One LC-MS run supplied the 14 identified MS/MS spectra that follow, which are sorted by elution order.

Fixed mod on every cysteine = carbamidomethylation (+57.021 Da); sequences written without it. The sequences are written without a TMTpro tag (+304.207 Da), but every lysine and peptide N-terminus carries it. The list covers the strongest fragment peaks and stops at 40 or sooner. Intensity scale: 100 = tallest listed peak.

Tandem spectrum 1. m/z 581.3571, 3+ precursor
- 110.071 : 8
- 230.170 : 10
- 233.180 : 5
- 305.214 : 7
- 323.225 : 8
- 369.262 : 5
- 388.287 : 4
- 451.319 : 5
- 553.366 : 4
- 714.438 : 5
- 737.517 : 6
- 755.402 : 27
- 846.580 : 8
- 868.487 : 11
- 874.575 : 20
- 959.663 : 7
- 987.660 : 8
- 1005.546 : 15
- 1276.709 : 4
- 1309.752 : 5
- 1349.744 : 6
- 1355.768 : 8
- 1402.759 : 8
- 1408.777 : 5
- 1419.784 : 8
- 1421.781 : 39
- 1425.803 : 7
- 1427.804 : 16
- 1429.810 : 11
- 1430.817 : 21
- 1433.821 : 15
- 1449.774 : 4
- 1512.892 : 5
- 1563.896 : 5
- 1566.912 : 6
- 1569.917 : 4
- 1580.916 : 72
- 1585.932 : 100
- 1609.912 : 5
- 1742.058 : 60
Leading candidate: KHIGSCK
Confidence in the match: near certain
Mods: only the fixed ones
Chemical formula: C58[13C]21H135N15[15N]6O19S
Theoretical neutral mass: 1741.0490 Da
Backbone bonds with an ion: 4 of 6
Explained peaks: 110.07 immonium H, 305.21 tag ion, 369.26 b1^2, 451.32 y1, 737.52 b1, 755.40 y4, 846.58 a2, 868.49 y5, 874.58 b2, 959.66 a3, 987.66 b3, 1005.55 y6, 1742.06 precursor

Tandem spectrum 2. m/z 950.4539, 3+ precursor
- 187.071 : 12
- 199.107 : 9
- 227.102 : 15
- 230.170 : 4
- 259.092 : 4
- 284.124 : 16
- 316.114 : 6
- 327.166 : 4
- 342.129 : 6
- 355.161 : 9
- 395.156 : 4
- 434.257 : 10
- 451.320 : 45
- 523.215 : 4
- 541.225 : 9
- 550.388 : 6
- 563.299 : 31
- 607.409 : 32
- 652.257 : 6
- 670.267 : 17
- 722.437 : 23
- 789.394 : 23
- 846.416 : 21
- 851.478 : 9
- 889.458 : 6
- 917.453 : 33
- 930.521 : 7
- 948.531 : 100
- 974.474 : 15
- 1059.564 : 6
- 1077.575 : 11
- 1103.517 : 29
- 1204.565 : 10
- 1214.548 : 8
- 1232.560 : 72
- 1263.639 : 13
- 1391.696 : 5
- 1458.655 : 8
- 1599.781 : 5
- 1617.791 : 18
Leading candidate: EEPEGAGEEPEGAGEEPEDGVK
Confidence in the match: near certain
Mods: only the fixed ones
Chemical formula: C107[13C]14H187N25[15N]4O49
Theoretical neutral mass: 2848.3384 Da
Backbone bonds with an ion: 17 of 21
Explained peaks: 187.07 int EG, 199.11 int EP-CO, 227.10 int EP, 259.09 int EE, 284.12 int PEG, 316.11 int GEE, 342.13 int PED, 355.16 int PEGA, 434.26 b1, 451.32 y1, 541.23 int PEGAGE, 550.39 y2, 563.30 b2, 607.41 y3, 722.44 y4, 789.39 b4, 846.42 b5, 851.48 y5, 889.46 a6, 917.45 b6, 930.52 y6-H2O, 948.53 y6, 974.47 b7, 1059.56 y7-H2O, 1077.58 y7, 1103.52 b8, 1204.57 a9, 1214.55 b9-H2O, 1232.56 b9, 1263.64 y9, 1391.70 y11, 1458.66 b11, 1599.78 y13-H2O, 1617.79 y13

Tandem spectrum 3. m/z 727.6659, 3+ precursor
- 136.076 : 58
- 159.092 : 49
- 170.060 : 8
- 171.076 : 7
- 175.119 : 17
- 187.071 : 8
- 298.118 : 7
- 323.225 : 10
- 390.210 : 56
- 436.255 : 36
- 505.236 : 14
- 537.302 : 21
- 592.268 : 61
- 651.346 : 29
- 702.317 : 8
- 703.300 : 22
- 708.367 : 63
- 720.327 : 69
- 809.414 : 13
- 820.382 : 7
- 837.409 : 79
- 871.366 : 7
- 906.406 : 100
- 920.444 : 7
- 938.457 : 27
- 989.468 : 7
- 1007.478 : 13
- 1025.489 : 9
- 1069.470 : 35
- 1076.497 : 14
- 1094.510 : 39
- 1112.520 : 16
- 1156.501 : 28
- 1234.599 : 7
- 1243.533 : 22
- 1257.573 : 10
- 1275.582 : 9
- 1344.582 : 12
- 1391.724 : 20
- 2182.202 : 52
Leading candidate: MTNGETSSYWQSDGSAR
Confidence in the match: near certain
Mods: only the fixed ones
Chemical formula: C84[13C]7H138N24[15N]2O34S
Theoretical neutral mass: 2179.9765 Da
Backbone bonds with an ion: 14 of 16
Explained peaks: 136.08 immonium Y, 159.09 immonium W, 175.12 y1, 187.07 int GE, 390.21 y4, 436.26 b1, 505.24 y5, 537.30 b2, 592.27 y6, 651.35 b3, 702.32 y7-H2O, 703.30 y7-NH3, 708.37 b4, 720.33 y7, 809.41 a5, 820.38 b5-NH3, 837.41 b5, 906.41 y8, 920.44 b6-H2O, 938.46 b6, 1007.48 b7-H2O, 1025.49 b7, 1069.47 y9, 1094.51 b8-H2O, 1112.52 b8, 1156.50 y10, 1243.53 y11, 1257.57 b9-H2O, 1275.58 b9, 1344.58 y12

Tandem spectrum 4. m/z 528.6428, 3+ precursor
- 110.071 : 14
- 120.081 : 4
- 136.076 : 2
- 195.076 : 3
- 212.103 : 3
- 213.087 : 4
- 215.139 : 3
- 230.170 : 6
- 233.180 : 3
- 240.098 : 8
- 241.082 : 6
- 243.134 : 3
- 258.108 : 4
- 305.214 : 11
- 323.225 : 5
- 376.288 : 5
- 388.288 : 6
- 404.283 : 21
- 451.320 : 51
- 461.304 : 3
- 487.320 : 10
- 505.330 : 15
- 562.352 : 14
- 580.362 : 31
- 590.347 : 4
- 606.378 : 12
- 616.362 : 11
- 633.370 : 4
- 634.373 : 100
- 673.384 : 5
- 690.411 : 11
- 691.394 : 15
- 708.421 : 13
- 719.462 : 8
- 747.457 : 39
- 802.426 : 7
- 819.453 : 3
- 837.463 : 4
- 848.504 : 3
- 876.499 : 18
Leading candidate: VTELEQEK
Confidence in the match: near certain
Mods: only the fixed ones
Chemical formula: C57[13C]14H120N12[15N]4O23
Theoretical neutral mass: 1582.9063 Da
Backbone bonds with an ion: 7 of 7
Explained peaks: 215.14 int EL-CO, 240.10 int EQ-H2O, 243.13 int EL, 258.11 int EQ, 305.21 tag ion, 376.29 a1, 404.28 b1, 451.32 y1, 487.32 b2-H2O, 505.33 b2, 562.35 y2-H2O, 580.36 y2, 606.38 a3, 616.36 b3-H2O, 634.37 b3, 690.41 y3-H2O, 691.39 y3-NH3, 708.42 y3, 719.46 a4, 747.46 b4, 819.45 y4-H2O, 837.46 y4, 848.50 a5, 876.50 b5

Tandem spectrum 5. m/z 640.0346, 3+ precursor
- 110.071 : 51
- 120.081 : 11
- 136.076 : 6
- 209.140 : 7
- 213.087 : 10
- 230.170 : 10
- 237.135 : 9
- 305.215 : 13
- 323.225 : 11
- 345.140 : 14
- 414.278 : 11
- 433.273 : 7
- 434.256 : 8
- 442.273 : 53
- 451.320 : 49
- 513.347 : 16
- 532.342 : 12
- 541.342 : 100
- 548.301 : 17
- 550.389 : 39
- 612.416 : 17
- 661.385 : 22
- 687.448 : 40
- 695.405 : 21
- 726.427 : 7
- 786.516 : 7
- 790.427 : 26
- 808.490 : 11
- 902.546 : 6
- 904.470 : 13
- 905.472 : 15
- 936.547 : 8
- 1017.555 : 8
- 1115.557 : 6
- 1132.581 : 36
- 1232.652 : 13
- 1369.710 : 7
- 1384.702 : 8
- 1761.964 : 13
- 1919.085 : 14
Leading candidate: ENLENIDVHVK
Confidence in the match: near certain
Mods: only the fixed ones
Chemical formula: C72[13C]14H142N18[15N]4O26
Theoretical neutral mass: 1917.0817 Da
Backbone bonds with an ion: 10 of 10
Explained peaks: 110.07 immonium H, 209.14 int VH-CO, 237.14 int VH, 305.22 tag ion, 434.26 b1, 442.27 y5-H2O^2, 451.32 y1, 548.30 b2, 550.39 y2, 661.39 b3, 687.45 y3, 786.52 y4, 790.43 b4, 904.47 b5, 1017.56 b6, 1115.56 b7-NH3, 1132.58 b7

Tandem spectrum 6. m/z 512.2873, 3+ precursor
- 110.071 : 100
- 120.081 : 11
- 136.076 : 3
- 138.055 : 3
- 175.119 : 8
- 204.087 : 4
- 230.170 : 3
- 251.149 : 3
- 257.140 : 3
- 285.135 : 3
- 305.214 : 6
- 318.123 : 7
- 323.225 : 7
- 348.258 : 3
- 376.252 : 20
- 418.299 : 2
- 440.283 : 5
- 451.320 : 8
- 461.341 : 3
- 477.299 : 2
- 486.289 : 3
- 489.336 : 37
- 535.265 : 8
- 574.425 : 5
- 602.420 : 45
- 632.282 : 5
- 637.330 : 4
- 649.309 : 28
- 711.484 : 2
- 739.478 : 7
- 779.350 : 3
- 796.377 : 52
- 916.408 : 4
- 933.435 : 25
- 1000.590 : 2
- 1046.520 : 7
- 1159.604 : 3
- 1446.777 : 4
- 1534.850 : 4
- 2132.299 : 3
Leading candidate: ALLHFNSICR
Confidence in the match: near certain
Mods: only the fixed ones
Chemical formula: C62[13C]7H112N18[15N]2O17S
Theoretical neutral mass: 1533.8411 Da
Backbone bonds with an ion: 7 of 9
Explained peaks: 110.07 immonium H, 120.08 immonium F, 175.12 y1, 251.15 int LH, 257.14 int HF-CO, 285.14 int HF, 305.21 tag ion, 318.12 y2-NH3, 348.26 a1, 376.25 b1, 461.34 a2, 489.34 b2, 535.27 y4, 574.43 a3, 602.42 b3, 632.28 y5-NH3, 649.31 y5, 711.48 a4, 739.48 b4, 779.35 y6-NH3, 796.38 y6, 916.41 y7-NH3, 933.44 y7, 1000.59 b6, 1046.52 y8, 1159.60 y9, 1534.85 precursor

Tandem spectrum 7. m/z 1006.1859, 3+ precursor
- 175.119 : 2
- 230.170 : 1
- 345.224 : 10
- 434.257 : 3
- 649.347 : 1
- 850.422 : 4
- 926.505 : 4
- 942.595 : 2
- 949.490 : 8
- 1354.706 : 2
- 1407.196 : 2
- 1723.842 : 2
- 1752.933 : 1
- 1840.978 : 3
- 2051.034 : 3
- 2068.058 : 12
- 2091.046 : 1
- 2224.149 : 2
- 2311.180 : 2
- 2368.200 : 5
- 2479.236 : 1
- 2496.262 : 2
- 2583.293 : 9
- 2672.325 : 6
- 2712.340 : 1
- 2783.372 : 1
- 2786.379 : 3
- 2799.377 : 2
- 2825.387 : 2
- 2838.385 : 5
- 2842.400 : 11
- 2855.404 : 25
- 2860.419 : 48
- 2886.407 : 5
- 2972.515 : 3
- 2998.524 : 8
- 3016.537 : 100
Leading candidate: ESQGSGVPMSGPNLSTTRPIQQDLGR
Confidence in the match: very likely
Mods: only the fixed ones
Chemical formula: C119[13C]7H211N37[15N]2O44S
Theoretical neutral mass: 3015.5368 Da
Backbone bonds with an ion: 11 of 25
Explained peaks: 175.12 y1, 345.22 y3, 434.26 b1, 649.35 b3, 850.42 b6, 926.51 y8, 949.49 b7, 1354.71 y12-NH3, 1752.93 y16, 2051.03 y19-NH3, 2068.06 y19, 2091.05 b18, 2224.15 y21, 2311.18 y22, 2368.20 y23, 2479.24 y24-NH3, 2496.26 y24, 2583.29 y25, 2672.33 b23, 2825.39 b25-NH3, 3016.54 precursor

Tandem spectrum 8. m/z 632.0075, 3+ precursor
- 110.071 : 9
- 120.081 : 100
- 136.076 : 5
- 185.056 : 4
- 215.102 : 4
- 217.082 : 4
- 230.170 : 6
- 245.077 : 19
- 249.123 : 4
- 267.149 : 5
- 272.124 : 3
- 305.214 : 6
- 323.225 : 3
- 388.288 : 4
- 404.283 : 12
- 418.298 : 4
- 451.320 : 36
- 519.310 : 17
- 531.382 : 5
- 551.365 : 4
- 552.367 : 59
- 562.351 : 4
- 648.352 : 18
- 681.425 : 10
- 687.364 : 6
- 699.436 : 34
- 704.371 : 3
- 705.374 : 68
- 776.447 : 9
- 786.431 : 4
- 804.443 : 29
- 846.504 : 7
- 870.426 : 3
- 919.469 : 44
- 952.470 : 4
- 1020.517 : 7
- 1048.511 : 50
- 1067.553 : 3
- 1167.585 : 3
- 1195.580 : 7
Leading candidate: VDEGVDEFFTK
Confidence in the match: near certain
Mods: only the fixed ones
Chemical formula: C74[13C]14H134N14[15N]4O27
Theoretical neutral mass: 1893.0017 Da
Backbone bonds with an ion: 10 of 10
Explained peaks: 120.08 immonium F, 215.10 int VD, 217.08 int DE-CO, 245.08 int DE, 249.12 int FT, 272.12 int GVD, 305.21 tag ion, 404.28 b1, 451.32 y1, 519.31 b2, 552.37 y2, 648.35 b3, 681.43 y3-H2O, 687.36 b4-H2O, 699.44 y3, 705.37 b4, 776.45 a5, 786.43 b5-H2O, 804.44 b5, 846.50 y4, 919.47 b6, 1020.52 a7, 1048.51 b7, 1167.59 a8, 1195.58 b8

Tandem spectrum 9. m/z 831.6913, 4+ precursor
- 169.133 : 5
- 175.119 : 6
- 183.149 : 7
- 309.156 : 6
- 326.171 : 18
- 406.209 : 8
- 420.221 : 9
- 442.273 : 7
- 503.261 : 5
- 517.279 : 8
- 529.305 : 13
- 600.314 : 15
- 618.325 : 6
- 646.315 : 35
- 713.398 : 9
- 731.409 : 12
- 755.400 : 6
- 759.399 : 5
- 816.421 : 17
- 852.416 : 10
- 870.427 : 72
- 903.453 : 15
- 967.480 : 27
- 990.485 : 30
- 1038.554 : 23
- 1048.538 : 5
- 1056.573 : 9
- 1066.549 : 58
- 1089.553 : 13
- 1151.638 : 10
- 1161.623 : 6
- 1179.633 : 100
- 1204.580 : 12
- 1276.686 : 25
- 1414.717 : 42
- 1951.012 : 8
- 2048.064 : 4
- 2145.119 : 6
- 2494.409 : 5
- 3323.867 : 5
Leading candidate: HSPEDPVLPPPPQTLPLDVSSGLPESGTR
Confidence in the match: near certain
Mods: only the fixed ones
Chemical formula: C141[13C]7H236N36[15N]2O48
Theoretical neutral mass: 3322.7370 Da
Backbone bonds with an ion: 19 of 28
Explained peaks: 175.12 y1, 326.17 int PLD, 420.22 y4, 442.27 b1, 517.28 int PPPPQ, 529.31 b2, 618.33 int PPPPQT, 646.32 y6, 755.40 b4, 759.40 y7, 816.42 y8, 852.42 b5-H2O, 870.43 b5, 903.45 y9, 967.48 b6, 990.49 y10, 1038.55 a7, 1048.54 b7-H2O, 1066.55 b7, 1089.55 y11, 1151.64 a8, 1161.62 b8-H2O, 1179.63 b8, 1204.58 y12, 1276.69 b9, 1414.72 y14, 1951.01 y19, 2048.06 y20, 2145.12 y21

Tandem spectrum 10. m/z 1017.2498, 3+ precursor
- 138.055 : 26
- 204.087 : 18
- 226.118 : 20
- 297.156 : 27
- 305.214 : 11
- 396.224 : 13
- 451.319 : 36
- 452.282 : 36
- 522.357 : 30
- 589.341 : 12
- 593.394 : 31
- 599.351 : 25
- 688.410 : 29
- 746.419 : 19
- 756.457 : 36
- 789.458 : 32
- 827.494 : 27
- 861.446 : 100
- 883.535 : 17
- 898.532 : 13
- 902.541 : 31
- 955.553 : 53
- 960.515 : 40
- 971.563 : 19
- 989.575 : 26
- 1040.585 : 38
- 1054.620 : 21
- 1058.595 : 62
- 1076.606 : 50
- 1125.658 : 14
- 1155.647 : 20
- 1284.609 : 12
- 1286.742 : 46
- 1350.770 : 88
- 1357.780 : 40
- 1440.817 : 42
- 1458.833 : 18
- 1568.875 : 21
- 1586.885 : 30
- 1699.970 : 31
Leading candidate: HFVTISSPLATQIPQAVGAAYAAK
Confidence in the match: very likely
Mods: only the fixed ones
Chemical formula: C128[13C]14H227N31[15N]4O38
Theoretical neutral mass: 3048.7257 Da
Backbone bonds with an ion: 20 of 23
Explained peaks: 226.12 int PQ, 297.16 int PQA, 305.21 tag ion, 396.22 int PQAV, 451.32 y1, 522.36 y2, 589.34 b2, 593.39 y3, 688.41 b3, 756.46 y4, 789.46 b4, 827.49 y5, 898.53 y6, 902.54 b5, 955.55 y7, 971.56 b6-H2O, 989.58 b6, 1054.62 y8, 1058.60 b7-H2O, 1076.61 b7, 1125.66 y9, 1155.65 b8-H2O, 1286.74 b9, 1350.77 y11, 1357.78 b10, 1440.82 b11-H2O, 1458.83 b11, 1568.88 b12-H2O, 1586.89 b12, 1699.97 b13

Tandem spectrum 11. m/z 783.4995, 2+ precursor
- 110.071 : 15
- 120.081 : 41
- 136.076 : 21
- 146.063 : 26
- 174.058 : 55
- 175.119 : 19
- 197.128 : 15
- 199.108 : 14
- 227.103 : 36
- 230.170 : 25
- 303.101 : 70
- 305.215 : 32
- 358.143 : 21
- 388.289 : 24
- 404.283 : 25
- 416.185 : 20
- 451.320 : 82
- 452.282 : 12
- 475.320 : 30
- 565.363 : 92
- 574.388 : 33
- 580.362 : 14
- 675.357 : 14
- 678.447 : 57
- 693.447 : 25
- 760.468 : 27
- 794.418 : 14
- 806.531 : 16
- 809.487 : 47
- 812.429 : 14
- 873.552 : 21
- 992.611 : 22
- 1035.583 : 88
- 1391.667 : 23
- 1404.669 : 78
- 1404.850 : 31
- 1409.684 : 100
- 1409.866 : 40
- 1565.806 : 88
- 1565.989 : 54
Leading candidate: VAVWILEK
Confidence in the match: near certain
Mods: only the fixed ones
Chemical formula: C63[13C]14H126N12[15N]4O17
Theoretical neutral mass: 1564.9838 Da
Backbone bonds with an ion: 7 of 7
Explained peaks: 305.22 tag ion, 404.28 b1, 451.32 y1, 475.32 b2, 574.39 b3, 580.36 y2, 693.45 y3, 760.47 b4, 806.53 y4, 873.55 b5, 992.61 y5, 1565.99 precursor

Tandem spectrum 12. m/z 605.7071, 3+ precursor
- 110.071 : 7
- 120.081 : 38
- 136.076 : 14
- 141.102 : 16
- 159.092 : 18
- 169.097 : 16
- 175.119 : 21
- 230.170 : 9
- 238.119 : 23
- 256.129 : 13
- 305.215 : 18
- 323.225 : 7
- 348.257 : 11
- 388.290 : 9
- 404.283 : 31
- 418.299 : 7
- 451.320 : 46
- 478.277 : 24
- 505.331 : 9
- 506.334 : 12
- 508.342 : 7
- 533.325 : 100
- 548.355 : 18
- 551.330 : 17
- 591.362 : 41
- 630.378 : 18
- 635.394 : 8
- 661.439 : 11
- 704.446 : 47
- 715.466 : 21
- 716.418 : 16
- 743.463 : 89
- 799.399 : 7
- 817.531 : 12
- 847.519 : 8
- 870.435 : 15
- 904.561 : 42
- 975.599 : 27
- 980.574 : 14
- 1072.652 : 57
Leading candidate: VEPLPASIILFVGR
Confidence in the match: near certain
Mods: only the fixed ones
Chemical formula: C80[13C]7H144N18[15N]2O21
Theoretical neutral mass: 1814.0990 Da
Backbone bonds with an ion: 11 of 13
Explained peaks: 120.08 immonium F, 141.10 int PA-CO, 169.10 int PA, 175.12 y1, 238.12 int PAS-H2O, 256.13 int PAS, 305.22 tag ion, 404.28 b1, 478.28 y4, 505.33 a2, 533.33 b2, 591.36 y5, 630.38 b3, 704.45 y6, 715.47 a4, 743.46 b4, 817.53 y7, 904.56 y8, 975.60 y9, 980.57 b7-H2O, 1072.65 y10

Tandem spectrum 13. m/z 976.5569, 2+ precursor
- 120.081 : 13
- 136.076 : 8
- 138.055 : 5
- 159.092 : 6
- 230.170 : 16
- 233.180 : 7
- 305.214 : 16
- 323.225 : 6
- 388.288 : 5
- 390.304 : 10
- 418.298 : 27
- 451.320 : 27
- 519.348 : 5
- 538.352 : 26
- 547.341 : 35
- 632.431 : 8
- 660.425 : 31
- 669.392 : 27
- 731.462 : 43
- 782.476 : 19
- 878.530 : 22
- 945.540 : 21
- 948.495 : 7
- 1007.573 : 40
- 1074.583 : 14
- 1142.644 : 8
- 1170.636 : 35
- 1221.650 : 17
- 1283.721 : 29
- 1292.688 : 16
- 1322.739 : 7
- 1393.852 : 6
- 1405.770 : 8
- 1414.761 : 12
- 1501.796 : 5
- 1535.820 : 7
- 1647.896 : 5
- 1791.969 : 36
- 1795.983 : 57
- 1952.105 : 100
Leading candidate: LELAFEYLMSK
Confidence in the match: near certain
Mods: only the fixed ones
Chemical formula: C79[13C]14H148N14[15N]4O24S
Theoretical neutral mass: 1951.0986 Da
Backbone bonds with an ion: 10 of 10
Explained peaks: 120.08 immonium F, 136.08 immonium Y, 305.21 tag ion, 390.30 a1, 418.30 b1, 451.32 y1, 519.35 a2, 538.35 y2, 547.34 b2, 632.43 a3, 660.43 b3, 669.39 y3, 731.46 b4, 782.48 y4, 878.53 b5, 945.54 y5, 1007.57 b6, 1074.58 y6, 1142.64 a7, 1170.64 b7, 1221.65 y7, 1283.72 b8, 1292.69 y8, 1405.77 y9, 1414.76 b9, 1501.80 b10, 1952.11 precursor

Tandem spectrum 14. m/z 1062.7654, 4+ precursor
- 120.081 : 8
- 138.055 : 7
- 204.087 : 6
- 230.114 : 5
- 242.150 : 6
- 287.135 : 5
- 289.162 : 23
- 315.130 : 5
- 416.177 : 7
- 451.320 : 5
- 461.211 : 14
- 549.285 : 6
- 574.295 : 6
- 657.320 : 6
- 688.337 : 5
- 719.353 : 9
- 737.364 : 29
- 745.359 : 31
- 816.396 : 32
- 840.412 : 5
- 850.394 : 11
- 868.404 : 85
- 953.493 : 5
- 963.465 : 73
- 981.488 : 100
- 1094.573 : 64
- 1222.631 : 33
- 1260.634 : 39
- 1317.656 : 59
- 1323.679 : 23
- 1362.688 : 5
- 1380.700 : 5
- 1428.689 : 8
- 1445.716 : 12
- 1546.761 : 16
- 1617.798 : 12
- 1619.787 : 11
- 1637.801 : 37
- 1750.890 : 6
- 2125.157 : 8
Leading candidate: EDSTMILQTGQEIMELDTSGFATQGPTVFAGNIGDNR
Confidence in the match: near certain
Mods: only the fixed ones
Chemical formula: C174[13C]7H288N46[15N]2O65S2
Theoretical neutral mass: 4247.0323 Da
Backbone bonds with an ion: 22 of 36
Explained peaks: 120.08 immonium F, 230.11 int QT, 242.15 int LQ, 287.14 int QTG, 289.16 y2, 315.13 int GQE, 416.18 int TGQE, 461.21 y4, 549.29 b2, 574.30 y5, 688.34 y6, 719.35 b4-H2O, 737.36 b4, 745.36 y7, 816.40 y8, 840.41 a5, 850.39 b5-H2O, 868.40 b5, 953.49 a6, 963.47 y9, 981.49 b6, 1094.57 b7, 1222.63 b8, 1260.63 y12, 1317.66 y13, 1323.68 b9, 1362.69 b10-H2O, 1380.70 b10, 1428.69 y14-NH3, 1445.72 y14, 1546.76 y15, 1617.80 y16, 1619.79 b12-H2O, 1637.80 b12, 1750.89 b13

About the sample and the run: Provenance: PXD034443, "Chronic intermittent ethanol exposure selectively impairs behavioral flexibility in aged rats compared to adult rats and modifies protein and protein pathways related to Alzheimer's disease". The biological source of the sample is Rattus norvegicus. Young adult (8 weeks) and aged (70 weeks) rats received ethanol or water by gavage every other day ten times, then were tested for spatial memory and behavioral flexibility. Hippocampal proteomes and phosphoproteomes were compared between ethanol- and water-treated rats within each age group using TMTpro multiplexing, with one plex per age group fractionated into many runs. Conditions of this sample: material: hippocampus; time: young adult (8 weeks old at start); tmt mix: ethanol gavage and water gavage rats; fraction: 19. Proteins were subjected to digestion with trypsin. Instrument: Q Exactive HF.